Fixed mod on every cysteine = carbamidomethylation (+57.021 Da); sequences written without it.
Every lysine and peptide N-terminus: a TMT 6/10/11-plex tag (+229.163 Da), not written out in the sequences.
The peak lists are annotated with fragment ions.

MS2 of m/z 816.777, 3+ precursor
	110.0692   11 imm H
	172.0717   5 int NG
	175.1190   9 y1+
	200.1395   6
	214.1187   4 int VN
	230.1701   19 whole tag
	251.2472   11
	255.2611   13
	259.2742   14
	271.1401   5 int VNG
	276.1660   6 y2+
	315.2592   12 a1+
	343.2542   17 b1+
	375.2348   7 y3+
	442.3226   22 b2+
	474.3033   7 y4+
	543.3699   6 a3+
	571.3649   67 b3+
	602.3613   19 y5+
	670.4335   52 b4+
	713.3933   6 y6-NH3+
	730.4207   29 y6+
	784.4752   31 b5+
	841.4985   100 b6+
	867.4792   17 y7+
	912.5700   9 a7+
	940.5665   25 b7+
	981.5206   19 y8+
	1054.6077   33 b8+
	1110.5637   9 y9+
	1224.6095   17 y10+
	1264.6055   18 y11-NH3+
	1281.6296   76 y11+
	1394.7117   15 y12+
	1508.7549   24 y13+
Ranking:
1) IVEVNGVNIGNENHQQVVTR	high, 99%
Modified residues: only the fixed ones
Molecular formula: C101[13C]4H175N32[15N]O34
Monoisotopic mass: 2447.3084 Da
Share of listed intensity explained: 94%
Backbone bonds with an ion: 19 of 19
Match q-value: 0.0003
Source protein: Na(+)/H(+) exchange regulatory cofactor NHE-RF1 (MGAL_10B090183, A0A8B6EU84)
Species: Mytilus galloprovincialis
Measured neutral mass: 2447.309 Da
Stretches of unproven order: none

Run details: The sample material stems from Mytilus galloprovincialis. Sample details: run type: fraction series; material: gills; mixed conditions: control, solvent control (acetone) and TDCPP 10 µg/L at 7 and 28 days; extract: high pH reversed-phase peptide fraction; fraction: fraction 4. Enzyme: trypsin. The spectra were recorded on LTQ Orbitrap Elite.